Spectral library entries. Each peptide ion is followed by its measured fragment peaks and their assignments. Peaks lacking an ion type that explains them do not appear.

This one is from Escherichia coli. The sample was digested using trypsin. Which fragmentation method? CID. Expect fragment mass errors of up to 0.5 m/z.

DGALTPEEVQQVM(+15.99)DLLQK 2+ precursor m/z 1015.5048
388.2 8 y3
440.2 10 b5-18
458.2 12 b5
501.3 12 y4
763.3 22 y6
787.0 100 y13^2+
837.6 39 y14^2+
862.4 9 y7
912.4 9 b9
990.6 18 y8
1118.7 25 y9
1217.7 11 y10
1249.6 8 b12-18
1250.7 18 b12-17
1251.6 9 b12-17 isotope
1267.6 12 b12
1529.7 9 b14
1572.8 82 y13
1573.9 22 y13 isotope
1642.8 14 b15
1755.9 8 b16
Confidence: very strong, 99%

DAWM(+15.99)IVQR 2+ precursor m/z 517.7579
175.1 23 y1
187.1 6 b2
303.2 42 y2
373.2 17 b3
402.2 39 y3
403.1 13 y3 isotope
424.8 100 y6^2+
508.7 86 precursor-18^2+
633.3 28 b5
634.2 12 b5 isotope
662.3 44 y5
663.3 14 y5 isotope
704.4 7 a6
732.3 51 b6
733.3 12 b6 isotope
848.4 12 y6
860.4 36 b7
861.4 15 b7 isotope
Confidence: very strong, 98%

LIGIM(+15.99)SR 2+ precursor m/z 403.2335
175.1 16 y1
199.2 6 a2
227.2 5 b2
262.1 4 y2
394.7 100 precursor-18^2+
579.3 24 y5
580.3 6 y5 isotope
Confidence: strong, 95%

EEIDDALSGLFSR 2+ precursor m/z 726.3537
262.2 11 y2
409.1 46 y3
410.2 8 y3 isotope
469.3 6 b4-18
522.3 10 y4
579.3 66 y5
580.3 15 y5 isotope
584.1 17 b5-18
597.4 11 y11^2+
655.2 48 b6-18
656.2 11 b6-18 isotope
666.3 100 y6
667.3 21 y6 isotope
673.4 17 b6
717.4 43 precursor-18^2+
768.4 35 b7-18
769.2 8 b7-18 isotope
779.4 50 y7
780.4 14 y7 isotope
786.4 19 b7
787.4 12 b7 isotope
850.5 17 y8
855.3 22 b8-18
856.4 10 b8-18 isotope
873.3 17 b8
965.7 16 y9
966.5 6 y9 isotope
1025.5 20 b10-18
1026.5 10 b10-18 isotope
1043.5 23 b10
1080.6 25 y10
1081.6 11 y10 isotope
1172.5 7 b11-18
1190.6 9 b11
1193.7 13 y11
Confidence: very strong, 99%